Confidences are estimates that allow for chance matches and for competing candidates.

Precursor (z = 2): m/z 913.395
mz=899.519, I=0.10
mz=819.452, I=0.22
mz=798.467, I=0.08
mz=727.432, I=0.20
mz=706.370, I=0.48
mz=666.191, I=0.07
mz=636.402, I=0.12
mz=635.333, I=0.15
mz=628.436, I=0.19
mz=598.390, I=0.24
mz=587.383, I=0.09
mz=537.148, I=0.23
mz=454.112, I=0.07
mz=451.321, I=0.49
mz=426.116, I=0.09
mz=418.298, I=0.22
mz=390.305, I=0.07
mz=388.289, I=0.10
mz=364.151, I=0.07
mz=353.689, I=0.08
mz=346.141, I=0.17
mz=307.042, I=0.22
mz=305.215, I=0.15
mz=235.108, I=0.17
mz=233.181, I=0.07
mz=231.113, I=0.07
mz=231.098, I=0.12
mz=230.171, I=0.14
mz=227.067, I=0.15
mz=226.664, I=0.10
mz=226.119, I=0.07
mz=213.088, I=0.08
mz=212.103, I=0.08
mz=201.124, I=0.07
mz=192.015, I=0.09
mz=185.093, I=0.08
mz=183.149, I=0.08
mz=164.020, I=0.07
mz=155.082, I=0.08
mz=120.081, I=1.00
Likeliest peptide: [+42.0106]-C[+45.9877]DFTEDQTAEFK[+304.2071] (99%)
Chemical formula: C72[13C]7H117N15[15N]2O28S2; Calculated monoisotopic mass: 1824.7871 Da; Share of listed intensity explained: 55%; Neutral mass: 1824.775 Da; Residues the ladder does not order: T4-Q7
Matched peaks:
- 120.08: Imm-F
- 164.02: a1
- 192.02: b1
- 213.09: int. TE-H2O
- 231.10: int. TE
- 305.22: tag ion
- 307.04: b2
- 346.14: int. DFT-H2O
- 364.15: int. DFT
- 426.12: a3
- 451.32: y1
- 454.11: b3
- 537.15: b4-H2O
- 598.39: y2
- 666.19: b5-H2O
- 727.43: y3
- 798.47: y4
- 899.52: y5

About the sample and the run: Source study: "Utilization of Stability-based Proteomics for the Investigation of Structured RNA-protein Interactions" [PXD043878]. Sample origin: Homo sapiens. The sample: strain: LNCaP; material: nuclear lysate. The peptides result from digestion with trypsin. Spectra were recorded on Orbitrap Exploris 480 using HCD fragmentation.